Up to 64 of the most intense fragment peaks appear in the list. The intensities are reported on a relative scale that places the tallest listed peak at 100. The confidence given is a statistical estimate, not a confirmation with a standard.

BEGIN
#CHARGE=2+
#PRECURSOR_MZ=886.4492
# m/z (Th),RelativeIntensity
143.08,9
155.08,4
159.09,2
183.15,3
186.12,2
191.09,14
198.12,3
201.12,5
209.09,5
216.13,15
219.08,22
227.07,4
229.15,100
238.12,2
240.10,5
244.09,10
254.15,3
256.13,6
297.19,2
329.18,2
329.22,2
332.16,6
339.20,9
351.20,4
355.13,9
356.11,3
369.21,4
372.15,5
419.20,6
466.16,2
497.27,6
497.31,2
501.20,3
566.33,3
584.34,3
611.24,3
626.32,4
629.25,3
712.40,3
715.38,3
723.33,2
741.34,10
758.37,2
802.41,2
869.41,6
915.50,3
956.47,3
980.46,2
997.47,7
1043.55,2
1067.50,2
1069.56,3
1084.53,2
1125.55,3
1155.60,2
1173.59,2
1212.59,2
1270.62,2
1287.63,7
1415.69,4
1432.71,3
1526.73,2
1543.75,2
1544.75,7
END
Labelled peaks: 191.09 = a2+, 198.12 = internal-SK-H2O, 201.12 = internal-IS, 216.13 = internal-SK, 219.08 = b2+, 229.15 = y2+, 238.12 = internal-PAS-H2O, 244.09 = internal-DQ, 256.13 = internal-PAS, 297.19 = internal-KPA, 329.18 = internal-SIQ, 329.22 = internal-ISK, 332.16 = b3+, 339.20 = y3-H2O+, 369.21 = internal-PASI, 372.15 = internal-DQQ, 419.20 = b4+, 497.27 = internal-PASIQ, 501.20 = internal-QEDQ, 626.32 = internal-PASIQE, 715.38 = b7+, 802.41 = b8+, 915.50 = b9+, 1043.55 = b10+, 1287.63 = b12+, 1415.69 = b13+, 1526.73 = b14-NH3+, 1543.75 = b14+
Best hit: SMISKPASIQEDQQPL, high
Modified residues: none
Explained intensity: 66%
Cleavages seen: 10 of 15
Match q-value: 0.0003
Residues the ladder does not order: S1-M2, K5-A7, E11-D12, P15-L16

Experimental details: Taxon: Caenorhabditis elegans. Experimental condition: strain: syp-4::ha(ie29); gfp::cosa-1(meIs8); genotype: HA-tagged SYP-4, GFP-tagged COSA-1; material: meiotic nuclei from germline; time: young adult (48 hours after L1); medium: peptone-enriched nematode growth medium with E. coli OP50; treatment: bait: anti-HA antibody (SYP-4::HA); extract: anti-HA immunoprecipitation, in-gel digestion. Peptides were produced with chymotrypsin as the protease.